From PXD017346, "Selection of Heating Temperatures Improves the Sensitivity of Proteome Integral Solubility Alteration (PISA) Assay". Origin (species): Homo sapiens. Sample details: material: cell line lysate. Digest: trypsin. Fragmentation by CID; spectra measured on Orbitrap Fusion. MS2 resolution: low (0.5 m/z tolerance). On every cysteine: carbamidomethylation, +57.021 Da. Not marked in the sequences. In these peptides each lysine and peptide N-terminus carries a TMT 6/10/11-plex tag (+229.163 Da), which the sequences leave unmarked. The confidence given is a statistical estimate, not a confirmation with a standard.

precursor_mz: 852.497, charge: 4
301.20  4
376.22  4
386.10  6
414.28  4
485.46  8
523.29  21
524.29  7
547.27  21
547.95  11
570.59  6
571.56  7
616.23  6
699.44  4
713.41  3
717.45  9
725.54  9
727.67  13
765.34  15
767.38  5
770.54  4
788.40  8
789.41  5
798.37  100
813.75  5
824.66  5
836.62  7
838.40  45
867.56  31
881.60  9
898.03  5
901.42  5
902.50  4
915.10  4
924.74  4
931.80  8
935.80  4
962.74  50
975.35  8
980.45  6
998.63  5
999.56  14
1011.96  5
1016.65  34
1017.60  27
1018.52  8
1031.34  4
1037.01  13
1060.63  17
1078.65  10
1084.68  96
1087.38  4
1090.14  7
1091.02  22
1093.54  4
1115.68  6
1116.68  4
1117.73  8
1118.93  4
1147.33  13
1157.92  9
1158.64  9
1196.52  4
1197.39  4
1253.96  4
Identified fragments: {"838.40": "y12 2+", "1016.65": "b8 or y13 2+", "523.29": "y2", "547.27": "y7 2+", "1037.01": "b15 2+", "717.45": "b5", "1157.92": "b17 2+", "788.40": "b6", "485.46": "b3", "524.29": "y2 M+1", "1090.14": "y14 2+", "1115.68": "b9", "767.38": "y4", "414.28": "b2", "301.20": "b1", "1116.68": "b9 M+1", "699.44": "b5-H2O", "1253.96": "y17 2+", "1196.52": "y16 2+", "376.22": "y1", "770.54": "b6-H2O"}
Peptide: ALAMTALDVIFKPELLEGIREDFK (prob. 99%)
Monoisotopic mass: 3405.9554 Da; Backbone bonds with an ion: 15 of 23; Residues whose order the peaks leave open: M4-T5, F11-K12, P13-L15, L16-E17, G18-R20, E21-D22